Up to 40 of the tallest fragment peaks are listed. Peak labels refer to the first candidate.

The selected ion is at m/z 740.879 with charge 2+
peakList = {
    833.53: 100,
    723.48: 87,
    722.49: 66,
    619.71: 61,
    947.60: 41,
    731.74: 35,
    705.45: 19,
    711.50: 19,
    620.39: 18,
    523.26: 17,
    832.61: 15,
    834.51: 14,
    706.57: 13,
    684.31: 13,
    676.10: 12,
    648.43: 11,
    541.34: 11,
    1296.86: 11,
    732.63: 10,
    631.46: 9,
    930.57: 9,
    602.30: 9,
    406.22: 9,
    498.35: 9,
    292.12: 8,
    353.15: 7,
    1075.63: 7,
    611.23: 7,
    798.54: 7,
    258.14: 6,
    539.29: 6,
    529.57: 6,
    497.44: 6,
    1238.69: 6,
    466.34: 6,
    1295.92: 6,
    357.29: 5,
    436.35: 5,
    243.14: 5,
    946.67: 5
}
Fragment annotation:
- y3, 436.35
- y8, 833.53
- y9, 947.60
- y10, 1075.63
- y11, 1238.69
- y11²⁺, 619.71
- y12²⁺, 684.31
- b2, 243.14
- b3, 406.22
- b5, 648.43
- b9, 946.67
- b12, 1296.86
- y9-NH3, 930.57
- y10-H2O²⁺, 529.57
- b5-NH3, 631.46
- a5, 620.39
- parent-H2O²⁺, 731.74
- y8 isotope, 834.51
Proposed peptides: {"LEYQNPGGSVK(+8)DR(+10)": "near certain"}
Molecular formula: C50[13C]12H99N13[15N]6O22; Intensity explained: 51%; Cleavages seen: 8 of 12; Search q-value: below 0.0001; From protein: Cysteine synthase (cysK, P63870); Protein's organism: Staphylococcus aureus; Neutral mass: 1479.743 Da; Order taken from the database: P6-S9, K11-D12

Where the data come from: The material is from Staphylococcus aureus subsp. aureus str. Newman. Experimental condition: strain: Newman; material: cells; medium: chemically defined medium without methionine; treatment: methionine addition after methionine deprivation; dose: 10 mM methionine. Peptides were produced with trypsin as the protease. Fragment masses are of low resolution, good to about 0.5 m/z.